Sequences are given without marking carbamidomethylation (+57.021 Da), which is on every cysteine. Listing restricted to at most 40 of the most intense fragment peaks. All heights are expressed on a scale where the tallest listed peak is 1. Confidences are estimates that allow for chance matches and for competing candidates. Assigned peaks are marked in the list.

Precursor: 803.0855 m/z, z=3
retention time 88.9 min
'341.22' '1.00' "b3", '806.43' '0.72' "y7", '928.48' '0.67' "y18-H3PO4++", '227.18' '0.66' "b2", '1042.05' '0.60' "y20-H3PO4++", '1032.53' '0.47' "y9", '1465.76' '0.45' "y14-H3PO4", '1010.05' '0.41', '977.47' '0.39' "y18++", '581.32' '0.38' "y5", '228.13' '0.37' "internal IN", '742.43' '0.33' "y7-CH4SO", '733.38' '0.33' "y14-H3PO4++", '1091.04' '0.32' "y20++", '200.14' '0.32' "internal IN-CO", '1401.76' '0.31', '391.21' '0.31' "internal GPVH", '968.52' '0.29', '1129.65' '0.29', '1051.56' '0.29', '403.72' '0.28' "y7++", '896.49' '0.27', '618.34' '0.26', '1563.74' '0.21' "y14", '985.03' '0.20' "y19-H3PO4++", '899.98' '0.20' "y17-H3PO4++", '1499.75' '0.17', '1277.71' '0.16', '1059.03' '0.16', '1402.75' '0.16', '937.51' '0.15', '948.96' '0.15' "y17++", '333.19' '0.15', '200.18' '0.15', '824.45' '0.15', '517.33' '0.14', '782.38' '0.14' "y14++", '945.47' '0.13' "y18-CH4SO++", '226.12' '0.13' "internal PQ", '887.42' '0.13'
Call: IINLGPVHPGPLS[Phospho]PEPQPM[Oxidation]GVR[Label:13C(6)], probability 90%
PTMs: phosphorylation on S13, oxidation on M19 and a heavy SILAC label on R22 | Theoretical neutral mass: 2406.2226 Da | Intensity explained: 71% | Bond coverage: 8 of 21 | Source protein: Type 1 phosphatidylinositol 4,5-bisphosphate 4-phosphatase (PIP4P1, Q86T03) | Residues the ladder does not order: P6-H8, P9-S13, P14-E15, P16-Q17, P18-R22

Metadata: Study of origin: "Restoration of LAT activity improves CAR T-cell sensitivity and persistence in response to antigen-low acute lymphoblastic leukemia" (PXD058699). Sample: Homo sapiens. Sample conditions: strain: Jurkat (CD22BBz CAR clone) co-incubated with NALM6; material: cells; time: 15 min co-incubation; extract: phosphopeptides (TiO2 and Fe-NTA enrichment); fraction: high pH fraction 11. Cleavage enzyme: trypsin. These are HCD spectra acquired on Q Exactive HF-X.